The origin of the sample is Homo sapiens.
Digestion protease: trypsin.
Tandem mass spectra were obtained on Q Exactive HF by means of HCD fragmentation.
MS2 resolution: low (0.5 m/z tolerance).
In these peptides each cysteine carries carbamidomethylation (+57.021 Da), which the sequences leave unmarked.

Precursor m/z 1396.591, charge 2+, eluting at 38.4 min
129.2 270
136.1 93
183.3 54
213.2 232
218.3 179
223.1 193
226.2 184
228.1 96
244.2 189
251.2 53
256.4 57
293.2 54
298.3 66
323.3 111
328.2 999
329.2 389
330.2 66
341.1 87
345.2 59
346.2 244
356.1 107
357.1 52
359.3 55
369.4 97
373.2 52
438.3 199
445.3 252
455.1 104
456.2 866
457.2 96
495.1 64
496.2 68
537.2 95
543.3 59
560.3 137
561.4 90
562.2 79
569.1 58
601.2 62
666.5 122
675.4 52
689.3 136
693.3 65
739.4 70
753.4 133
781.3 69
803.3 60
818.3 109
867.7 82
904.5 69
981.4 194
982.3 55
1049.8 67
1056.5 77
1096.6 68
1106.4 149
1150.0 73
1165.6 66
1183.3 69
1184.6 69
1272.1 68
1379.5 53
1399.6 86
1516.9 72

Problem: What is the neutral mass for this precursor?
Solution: A neutral mass of 2791.167 Da follows from (m/z − 1.00728) × 2.

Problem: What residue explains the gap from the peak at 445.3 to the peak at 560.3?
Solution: For a gap of 115.0, the match is aspartate (D), with residue mass 115.0.

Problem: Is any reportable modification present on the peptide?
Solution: None to report.

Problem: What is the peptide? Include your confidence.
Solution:
  SYPDDKPLSSESSSESDYEEDVQAK 99%

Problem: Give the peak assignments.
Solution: y3-H2O at 328.2, y4 at 445.3, y3 at 346.2, y8 at 981.4, a2 at 223.1, y2 at 218.3, y5 at 560.3, y6 at 689.3, y7 at 818.3, imm Y at 136.1, y12 at 1399.6, y9 at 1096.6, b7 at 803.3, y5-NH3 at 543.3, y8 isotope at 982.3, b2 at 251.2

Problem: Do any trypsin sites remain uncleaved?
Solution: No missed cleavages.

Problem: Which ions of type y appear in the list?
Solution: y2, y3, y4, y5, y6, y7, y8, y9 and y12.